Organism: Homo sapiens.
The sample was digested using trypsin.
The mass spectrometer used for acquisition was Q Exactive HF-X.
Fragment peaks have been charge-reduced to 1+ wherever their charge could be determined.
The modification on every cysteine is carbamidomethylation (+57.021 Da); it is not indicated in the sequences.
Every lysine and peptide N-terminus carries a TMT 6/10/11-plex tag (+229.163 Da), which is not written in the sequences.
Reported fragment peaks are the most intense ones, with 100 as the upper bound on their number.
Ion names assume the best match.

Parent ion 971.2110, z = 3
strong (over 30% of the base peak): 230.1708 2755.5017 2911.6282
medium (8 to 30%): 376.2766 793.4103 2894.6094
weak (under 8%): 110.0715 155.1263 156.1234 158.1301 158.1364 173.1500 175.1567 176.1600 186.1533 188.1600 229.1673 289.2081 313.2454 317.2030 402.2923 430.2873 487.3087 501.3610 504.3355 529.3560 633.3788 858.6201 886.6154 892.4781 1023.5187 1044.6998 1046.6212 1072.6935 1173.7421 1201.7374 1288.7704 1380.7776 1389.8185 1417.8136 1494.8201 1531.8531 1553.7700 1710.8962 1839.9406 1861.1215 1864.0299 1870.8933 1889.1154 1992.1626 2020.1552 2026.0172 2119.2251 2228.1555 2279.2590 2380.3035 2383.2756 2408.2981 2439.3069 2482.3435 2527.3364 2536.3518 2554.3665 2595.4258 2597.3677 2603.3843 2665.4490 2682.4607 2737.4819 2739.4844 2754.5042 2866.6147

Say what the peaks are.
376.2766 (y1+ +K), 504.3355 (y2+ +Q), 633.3788 (y3+ +E), 793.4103 (y4+ +C), 892.4781 (y5+ +V), 1023.5187 (y6+ +M), 1380.7776 (y7+ +K), 1494.8201 (y8+ +N), 1710.8962 (y10+ +SE), 1839.9406 (y11+ +E), 2026.0172 (y12+ +W), 2383.2756 (y13+ +K), 2482.3435 (y14+ +V), 2595.4258 (y15+ +L), 317.2030 (b1+ +S), 430.2873 (b2+ +L), 529.3560 (b3+ +V), 886.6154 (b4+ +K), 1072.6935 (b5+ +W), 1201.7374 (b6+ +E), 1288.7704 (b7+ +S), 1417.8136 (b8+ +E), 1531.8531 (b9+ +N), 1889.1154 (b10+ +K), 2020.1552 (b11+ +M), 2119.2251 (b12+ +V), 2279.2590 (b13+ +C), 2408.2981 (b14+ +E), 2536.3518 (b15+ +Q), 487.3087 (y2-NH3+), 289.2081 (a1+), 402.2923 (a2+), 501.3610 (a3+), 858.6201 (a4+), 1044.6998 (a5+), 1173.7421 (a6+), 1389.8185 (a8+), 1861.1215 (a10+), 1992.1626 (a11+), 2380.3035 (a14+), 2911.6282 (parent+), 230.1708 (cleaved tag)

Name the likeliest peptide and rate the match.
SLVKWESENKMVCEQK
ID confidence: secure, 99%

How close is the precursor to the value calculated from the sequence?
Taking 971.2112 as the calculated m/z, the error equals -0.2 ppm.

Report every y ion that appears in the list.
y1, y2, y3, y4, y5, y6, y7, y8, y10, y11, y12, y13, y14 and y15.